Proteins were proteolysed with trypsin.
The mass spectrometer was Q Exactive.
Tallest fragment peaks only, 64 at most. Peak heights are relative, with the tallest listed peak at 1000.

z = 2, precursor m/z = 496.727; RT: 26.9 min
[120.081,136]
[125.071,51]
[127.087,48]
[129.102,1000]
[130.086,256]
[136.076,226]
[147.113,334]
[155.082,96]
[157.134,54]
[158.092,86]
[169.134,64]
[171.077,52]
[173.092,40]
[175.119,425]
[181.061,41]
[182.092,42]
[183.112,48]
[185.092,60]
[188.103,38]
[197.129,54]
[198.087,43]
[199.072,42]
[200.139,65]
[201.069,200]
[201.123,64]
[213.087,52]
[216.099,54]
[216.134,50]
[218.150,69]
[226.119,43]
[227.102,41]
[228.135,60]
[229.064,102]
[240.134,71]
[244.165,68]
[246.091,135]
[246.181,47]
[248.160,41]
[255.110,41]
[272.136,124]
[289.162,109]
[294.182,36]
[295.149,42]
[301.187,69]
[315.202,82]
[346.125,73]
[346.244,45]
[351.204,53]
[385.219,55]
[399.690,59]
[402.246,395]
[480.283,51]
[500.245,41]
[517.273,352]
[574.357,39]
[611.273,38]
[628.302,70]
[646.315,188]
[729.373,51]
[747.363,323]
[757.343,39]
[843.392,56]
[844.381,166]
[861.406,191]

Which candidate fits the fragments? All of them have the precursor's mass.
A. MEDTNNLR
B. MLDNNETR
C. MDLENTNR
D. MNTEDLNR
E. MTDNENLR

D, sequence MNTEDLNR. The matched b and y ions number 3 for A, 2 for B, 3 for C, 8 for D and 3 for E.

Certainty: almost certain
Ion assignments:
mz,ion
175.119,y1
289.162,y2
402.246,y3
517.273,y4
646.315,y5
747.363,y6
861.406,y7
246.091,b2
158.092,y1-NH3
272.136,y2-NH3
385.219,y3-NH3
500.245,y4-NH3
628.302,y5-H2O
843.392,y7-H2O
844.381,y7-NH3
229.064,b2-NH3
346.125,internal TED